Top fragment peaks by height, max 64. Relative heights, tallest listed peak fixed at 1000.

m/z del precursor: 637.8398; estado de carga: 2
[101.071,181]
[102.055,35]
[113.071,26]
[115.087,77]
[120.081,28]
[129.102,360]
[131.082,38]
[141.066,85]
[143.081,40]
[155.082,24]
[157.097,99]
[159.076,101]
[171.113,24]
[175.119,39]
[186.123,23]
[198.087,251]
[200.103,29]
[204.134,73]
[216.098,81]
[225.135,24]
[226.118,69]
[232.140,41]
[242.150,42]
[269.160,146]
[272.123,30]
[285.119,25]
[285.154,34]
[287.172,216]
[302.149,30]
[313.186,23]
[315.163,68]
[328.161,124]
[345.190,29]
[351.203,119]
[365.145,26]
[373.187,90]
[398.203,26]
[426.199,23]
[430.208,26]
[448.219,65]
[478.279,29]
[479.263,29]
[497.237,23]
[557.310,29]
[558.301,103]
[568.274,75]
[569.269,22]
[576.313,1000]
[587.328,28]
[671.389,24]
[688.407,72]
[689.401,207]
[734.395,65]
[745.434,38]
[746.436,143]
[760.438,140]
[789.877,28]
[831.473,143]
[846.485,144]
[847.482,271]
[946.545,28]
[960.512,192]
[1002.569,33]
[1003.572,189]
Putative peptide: GTGVEAAIPGAFGK
Posterior probability: 99%
Runners-up: none
PTMs: none | Formula: C57H91N15O18 | Intensity explained: 61% | Bonds covered: 10 of 13 | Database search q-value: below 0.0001 | Protein match: Multimodular transpeptidase-transglycosylase PBP 1A (pbp1A, A0A0H3C701) | Taxon: Caulobacter vibrioides
Interpreted peaks: 204.13: y2; 351.20: y3; 479.26: y5; 576.31: y6; 689.40: y7; 760.44: y8; 831.47: y9; 960.51: y10; 159.08: b2; 216.10: b3; 315.16: b4; 129.10: y1-H2O; 186.12: y2-H2O; 141.07: b2-H2O; 198.09: b3-H2O; 426.20: b5-H2O; 497.24: b6-H2O; 568.27: b7-H2O; 131.08: a2; 287.17: a4; 155.08: int. PG; 157.10: int. GV; 226.12: int. PGA; 272.12: int. EAA; 373.19: int. PGAF; 430.21: int. PGAFG; 102.06: immonium E; 120.08: immonium F
Likely also present: AAQGVTGPLFVGR (2+), giving 143.08: b2; 175.12: y1; 232.14: y2; 328.16: b4; 478.28: y4; 745.43: y7; 846.49: y8; 1002.57: y10

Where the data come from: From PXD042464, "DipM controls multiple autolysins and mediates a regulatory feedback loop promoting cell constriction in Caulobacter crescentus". The sample was sourced from Caulobacter vibrioides. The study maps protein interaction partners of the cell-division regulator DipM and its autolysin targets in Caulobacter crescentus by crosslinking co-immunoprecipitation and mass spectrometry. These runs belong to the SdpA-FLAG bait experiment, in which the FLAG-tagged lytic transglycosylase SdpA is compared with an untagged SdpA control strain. Recorded for this sample: strain: NA1000 derivative; material: cells; extract: anti-FLAG co-immunoprecipitation after formaldehyde crosslinking. Protease: trypsin. How were the spectra acquired? On Q Exactive Plus, using HCD.